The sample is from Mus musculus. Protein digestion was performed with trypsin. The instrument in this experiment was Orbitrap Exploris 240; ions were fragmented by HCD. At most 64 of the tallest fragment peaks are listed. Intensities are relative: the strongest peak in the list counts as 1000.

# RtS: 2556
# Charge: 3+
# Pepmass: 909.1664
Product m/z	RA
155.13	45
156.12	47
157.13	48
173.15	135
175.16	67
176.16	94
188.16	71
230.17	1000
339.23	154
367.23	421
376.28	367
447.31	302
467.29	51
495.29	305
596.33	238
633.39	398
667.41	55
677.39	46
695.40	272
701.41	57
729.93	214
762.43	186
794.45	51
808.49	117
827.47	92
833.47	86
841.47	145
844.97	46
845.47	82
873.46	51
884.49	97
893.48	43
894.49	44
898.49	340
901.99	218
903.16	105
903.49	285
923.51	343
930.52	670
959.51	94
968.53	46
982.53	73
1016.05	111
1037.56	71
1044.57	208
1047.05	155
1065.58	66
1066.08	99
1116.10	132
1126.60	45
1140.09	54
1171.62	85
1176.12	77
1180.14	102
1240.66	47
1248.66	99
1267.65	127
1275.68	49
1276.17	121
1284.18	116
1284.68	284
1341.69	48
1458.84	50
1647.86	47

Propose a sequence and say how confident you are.
(tmt)-HQTVLDNTEGK(tmt)NPAEWAK(tmt), 0.99

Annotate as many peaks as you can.
230.17 whole tag, 930.52 y6, 367.23 b1, 633.39 y3, 376.28 y1, 923.51 b6, 898.49 b12^2+, 495.29 b2, 447.31 y2, 903.49 precursor-NH3^3+, 695.40 b4, 596.33 b3, 901.99 y12^2+, 729.93 y9^2+, 1044.57 y7, 762.43 y4, 1047.05 b15^2+, 339.23 a1, 841.47 b11^2+, 1116.10 y16^2+, 1267.65 b9, 808.49 b5, 1016.05 y14^2+, 903.16 precursor-H2O^3+, 1180.14 y17^2+, 1066.08 y15^2+ M+1, 959.51 y13^2+, 833.47 y5, 1171.62 y17-NH3^2+, 845.47 y11^2+ M+1, 982.53 b14^2+, 1037.56 b7, 1065.58 y15^2+, 701.41 y8^2+, 667.41 a4, 1140.09 b16^2+, 467.29 a2, 794.45 y10^2+, 1458.84 y9, 844.97 y11^2+, 677.39 b4-H2O, 893.48 y12-NH3^2+

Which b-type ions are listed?
b1, b2, b3, b4, b5, b6, b7, b9, b11, b12, b14, b15 and b16.